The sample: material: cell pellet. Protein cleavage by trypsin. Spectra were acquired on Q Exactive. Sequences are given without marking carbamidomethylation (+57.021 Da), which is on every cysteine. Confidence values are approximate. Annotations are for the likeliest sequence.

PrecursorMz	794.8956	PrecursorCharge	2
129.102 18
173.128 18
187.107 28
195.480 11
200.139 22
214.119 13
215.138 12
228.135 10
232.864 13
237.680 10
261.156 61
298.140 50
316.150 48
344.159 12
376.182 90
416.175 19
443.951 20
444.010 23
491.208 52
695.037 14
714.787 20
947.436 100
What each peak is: y3 +GGK = 261.156; y4 +N(+0.98) = 376.182; y5 +D = 491.208; y10 = 947.436; b3 +ISD = 316.150; y1-H2O = 129.102; y2-NH3 = 187.107; b3-H2O = 298.140; a2 = 173.128; internal NI-CO = 200.139; internal VN = 214.119; internal TI = 215.138; internal NI = 228.135; internal GANT = 344.159; internal SDVN = 416.175
Candidate sequences:
1. ISDVNIGANTIDN(+0.98)GGK (confidence 90%)
Modifications: deamidation on N13 | Calculated mass: 1587.7740 Da | Precursor mass error: +1.6 ppm | Intensity explained: 83% | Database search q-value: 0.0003 | Precursor neutral mass: 1587.777 Da | Stretches of unproven order: I1-D3, V4-I6, G7-I11, G14-K16